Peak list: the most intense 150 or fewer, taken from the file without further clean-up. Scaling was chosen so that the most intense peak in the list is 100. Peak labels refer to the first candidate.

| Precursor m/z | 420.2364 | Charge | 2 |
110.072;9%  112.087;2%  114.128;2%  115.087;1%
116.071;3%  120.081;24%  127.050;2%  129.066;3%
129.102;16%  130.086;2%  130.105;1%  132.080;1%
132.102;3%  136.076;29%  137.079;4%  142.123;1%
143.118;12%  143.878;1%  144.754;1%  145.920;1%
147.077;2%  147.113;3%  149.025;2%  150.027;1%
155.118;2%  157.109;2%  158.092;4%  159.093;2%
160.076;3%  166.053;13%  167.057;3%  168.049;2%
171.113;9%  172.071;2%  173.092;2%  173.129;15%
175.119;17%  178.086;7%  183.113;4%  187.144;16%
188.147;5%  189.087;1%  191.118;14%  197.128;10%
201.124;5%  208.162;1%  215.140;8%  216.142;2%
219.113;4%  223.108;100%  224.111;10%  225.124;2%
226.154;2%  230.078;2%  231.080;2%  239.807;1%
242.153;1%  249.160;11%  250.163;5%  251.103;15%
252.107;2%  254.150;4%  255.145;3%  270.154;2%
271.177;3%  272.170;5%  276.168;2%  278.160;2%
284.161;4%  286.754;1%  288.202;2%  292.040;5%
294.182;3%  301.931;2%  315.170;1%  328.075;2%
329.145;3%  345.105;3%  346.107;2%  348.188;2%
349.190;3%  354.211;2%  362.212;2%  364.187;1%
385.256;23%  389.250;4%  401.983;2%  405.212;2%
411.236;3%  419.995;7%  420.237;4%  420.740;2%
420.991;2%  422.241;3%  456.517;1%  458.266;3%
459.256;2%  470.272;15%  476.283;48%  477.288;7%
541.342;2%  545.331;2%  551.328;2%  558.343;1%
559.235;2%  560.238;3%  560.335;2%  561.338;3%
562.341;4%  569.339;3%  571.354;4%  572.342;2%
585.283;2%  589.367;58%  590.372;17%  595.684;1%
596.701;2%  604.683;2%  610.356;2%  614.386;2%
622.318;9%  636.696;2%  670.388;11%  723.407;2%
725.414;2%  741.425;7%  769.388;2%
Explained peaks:
y1+	175.119
y2+	288.202
y3+	389.250
y4+	476.283
y5+	589.367
b2+	251.103
b3+	364.187
y1-H2O+	157.109
y1-NH3+	158.092
y2-NH3+	271.177
y4-NH3+	459.256
y5-H2O+	571.354
y5-NH3+	572.342
a2+	223.108
parent++	420.237
int. IS-CO	173.129
int. IS-H2O	183.113
int. TI-CO	187.144
int. ST	189.087
int. TI-H2O	197.128
int. IS	201.124
int. TI	215.140
imm. R-NH3	112.087
imm. Y	136.076
imm. Y isotope	137.079
int. TI-CO isotope	188.147
int. TI isotope	216.142
a2+ isotope	224.111
b2+ isotope	252.107
parent++ isotope	420.740
y4+ isotope	477.288
y5+ isotope	590.372
Interpretation: SYISTIR
Reliability: 0.95
Mods: none; Formula: C37H62N10O12; Monoisotopic mass: 838.4549 Da; Error: +4.0 ppm; Protein: glutamine--fructose-6-phosphate transaminase (isomerizing) (BJF96_g2145, A0A2J8DGY3); Position in protein: 376-382; Organism: Verticillium dahliae; Precursor neutral mass: 838.458 Da; Order not fixed by the main ion series: S1-Y2

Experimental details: Protease: trypsin. Spectra were recorded on Q Exactive using HCD fragmentation.